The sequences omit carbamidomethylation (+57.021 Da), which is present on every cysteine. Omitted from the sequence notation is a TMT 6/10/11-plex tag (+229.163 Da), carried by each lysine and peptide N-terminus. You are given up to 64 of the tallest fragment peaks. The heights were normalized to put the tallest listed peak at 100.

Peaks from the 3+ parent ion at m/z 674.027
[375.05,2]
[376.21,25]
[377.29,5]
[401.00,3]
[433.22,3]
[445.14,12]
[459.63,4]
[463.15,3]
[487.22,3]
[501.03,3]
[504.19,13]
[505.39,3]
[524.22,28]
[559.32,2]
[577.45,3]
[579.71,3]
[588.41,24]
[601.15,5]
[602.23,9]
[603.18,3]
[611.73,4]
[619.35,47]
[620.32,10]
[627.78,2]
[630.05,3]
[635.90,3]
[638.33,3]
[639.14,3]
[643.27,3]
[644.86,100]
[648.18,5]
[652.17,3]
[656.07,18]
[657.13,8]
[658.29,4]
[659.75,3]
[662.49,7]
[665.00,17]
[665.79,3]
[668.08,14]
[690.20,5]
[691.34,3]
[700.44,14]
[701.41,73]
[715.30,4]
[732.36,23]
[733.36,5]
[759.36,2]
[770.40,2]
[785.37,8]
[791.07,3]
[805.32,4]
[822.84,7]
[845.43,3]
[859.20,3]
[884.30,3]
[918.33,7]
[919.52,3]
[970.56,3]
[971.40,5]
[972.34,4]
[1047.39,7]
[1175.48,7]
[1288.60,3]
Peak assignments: b9++ (644.86) | b10++ (701.41) | y3 (619.35) | b7++ (524.22) | y1 (376.21) | b8++ (588.41) | y4 (732.36) | parent-H2O+++ (668.08) | y2 (504.19) | y3 isotope (620.32) | y3-NH3 (602.23) | b6 (918.33) | b8 (1175.48) | b7 (1047.39) | b12++ (822.84) | y1 isotope (377.29) | b4 (690.20) | y4 isotope (733.36) | y4-NH3 (715.30) | b6++ (459.63) | b5 (805.32) | y5 (845.43) | b9 (1288.60) | b6 isotope (919.52) | y3-NH3 isotope (603.18) | y2 isotope (505.39) | b4 isotope (691.34)
Best hit: MEAEN[+0.9840]LEQLIDQK [strong]
Mods: deamidation on N5
Calculated monoisotopic mass: 2019.0600 Da
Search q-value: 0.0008
From protein: Laminin subunit gamma-1 (LAMC1, P11047)
Position in protein: 1291-1303
Observed mass: 2019.059 Da
Residues whose order the peaks leave open: M1-E4

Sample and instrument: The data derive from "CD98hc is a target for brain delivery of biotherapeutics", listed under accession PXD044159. The sample was taken from Homo sapiens. Protein cleavage by trypsin. Peptides were fragmented with CID and the spectra were recorded on Orbitrap Fusion. Fragment tolerance: 0.5 m/z.